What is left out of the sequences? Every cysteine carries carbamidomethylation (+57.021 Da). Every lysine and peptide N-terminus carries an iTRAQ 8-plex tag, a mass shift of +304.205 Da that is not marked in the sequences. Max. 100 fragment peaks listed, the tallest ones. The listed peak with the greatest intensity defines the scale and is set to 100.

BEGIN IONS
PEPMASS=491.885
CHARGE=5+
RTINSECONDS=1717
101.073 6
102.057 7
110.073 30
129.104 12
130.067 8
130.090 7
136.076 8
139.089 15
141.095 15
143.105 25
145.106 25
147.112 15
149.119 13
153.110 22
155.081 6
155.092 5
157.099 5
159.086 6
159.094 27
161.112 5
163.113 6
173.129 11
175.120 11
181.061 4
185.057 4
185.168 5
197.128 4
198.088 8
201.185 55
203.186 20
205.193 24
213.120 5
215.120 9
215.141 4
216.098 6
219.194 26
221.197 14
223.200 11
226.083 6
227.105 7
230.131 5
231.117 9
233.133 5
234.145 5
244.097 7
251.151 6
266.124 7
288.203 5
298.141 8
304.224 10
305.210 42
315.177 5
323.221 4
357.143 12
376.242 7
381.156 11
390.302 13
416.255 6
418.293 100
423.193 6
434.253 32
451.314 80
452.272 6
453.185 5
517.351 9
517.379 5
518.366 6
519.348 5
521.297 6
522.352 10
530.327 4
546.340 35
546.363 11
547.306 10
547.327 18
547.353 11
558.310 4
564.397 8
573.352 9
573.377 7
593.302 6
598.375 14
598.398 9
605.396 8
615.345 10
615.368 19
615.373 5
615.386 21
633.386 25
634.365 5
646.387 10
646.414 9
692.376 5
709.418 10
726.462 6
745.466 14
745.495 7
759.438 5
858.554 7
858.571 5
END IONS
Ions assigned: 451.314 is y1, 305.210 is intact tag, 434.253 is b1, 110.073 is immonium H, 547.327 is b2, 745.466 is b4, 564.397 is y2, 858.554 is b5, 452.272 is y5-NH3^2+, 519.348 is a2
Proposed sequence: EIVVIHQDPEALNEIK [90%]
Mods: only the fixed ones; Chemical formula: C96[13C]14H183N27[15N]2O33; Calculated mass: 2454.3943 Da; Order not shown by the fragments: H6-E14

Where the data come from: Organism of origin: Felis catus. Recorded for this sample: time: 7 days post-infection. Digested with trypsin. Instrument | TripleTOF 5600.